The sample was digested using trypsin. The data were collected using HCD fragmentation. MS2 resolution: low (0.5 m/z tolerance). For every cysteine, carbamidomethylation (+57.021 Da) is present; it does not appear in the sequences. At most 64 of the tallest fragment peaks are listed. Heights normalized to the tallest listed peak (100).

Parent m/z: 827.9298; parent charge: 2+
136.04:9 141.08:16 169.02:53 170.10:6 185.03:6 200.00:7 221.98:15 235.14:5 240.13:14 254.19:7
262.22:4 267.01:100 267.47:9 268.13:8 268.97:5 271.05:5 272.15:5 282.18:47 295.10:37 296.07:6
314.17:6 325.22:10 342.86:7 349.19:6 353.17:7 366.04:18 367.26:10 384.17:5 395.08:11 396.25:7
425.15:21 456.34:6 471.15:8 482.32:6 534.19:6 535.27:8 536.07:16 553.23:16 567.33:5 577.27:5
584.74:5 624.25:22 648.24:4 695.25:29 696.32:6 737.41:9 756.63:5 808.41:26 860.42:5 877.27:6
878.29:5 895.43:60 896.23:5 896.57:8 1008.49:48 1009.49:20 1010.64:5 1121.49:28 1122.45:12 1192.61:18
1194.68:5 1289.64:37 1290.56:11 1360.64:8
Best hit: MYAPAILSLAAQYDK
Conf.: confident
Not ruled out: none close
Mods: none | Molecular formula: C76H119N17O22S | Calculated monoisotopic mass: 1653.8436 Da | Error: +0.9 ppm | Explained intensity: 59% | Bonds covered: 12 of 14 | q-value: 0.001 | Precursor neutral mass: 1653.845 Da | Specificity: one end was not made by the enzyme | Residues the ladder does not order: M1-Y2, D14-K15
Ions assigned:
136.04:9(immonium Y) 141.08:16(none) 169.02:53(none) 170.10:6(none) 185.03:6(none) 200.00:7(none) 221.98:15(none) 235.14:5(none) 240.13:14(none) 254.19:7(none)
262.22:4(y2) 267.01:100(a2) 267.47:9(none) 268.13:8(none) 268.97:5(none) 271.05:5(none) 272.15:5(none) 282.18:47(none) 295.10:37(b2) 296.07:6(none)
314.17:6(none) 325.22:10(none) 342.86:7(none) 349.19:6(none) 353.17:7(none) 366.04:18(b3) 367.26:10(none) 384.17:5(none) 395.08:11(none) 396.25:7(none)
425.15:21(y3) 456.34:6(none) 471.15:8(none) 482.32:6(none) 534.19:6(b5) 535.27:8(y4-H2O) 536.07:16(none) 553.23:16(y4) 567.33:5(none) 577.27:5(none)
584.74:5(none) 624.25:22(y5) 648.24:4(none) 695.25:29(y6) 696.32:6(y6 isotope) 737.41:9(none) 756.63:5(none) 808.41:26(y7) 860.42:5(none) 877.27:6(none)
878.29:5(none) 895.43:60(y8) 896.23:5(y8 isotope) 896.57:8(none) 1008.49:48(y9) 1009.49:20(y9 isotope) 1010.64:5(none) 1121.49:28(y10) 1122.45:12(y10 isotope) 1192.61:18(y11)
1194.68:5(none) 1289.64:37(y12) 1290.56:11(y12 isotope) 1360.64:8(y13)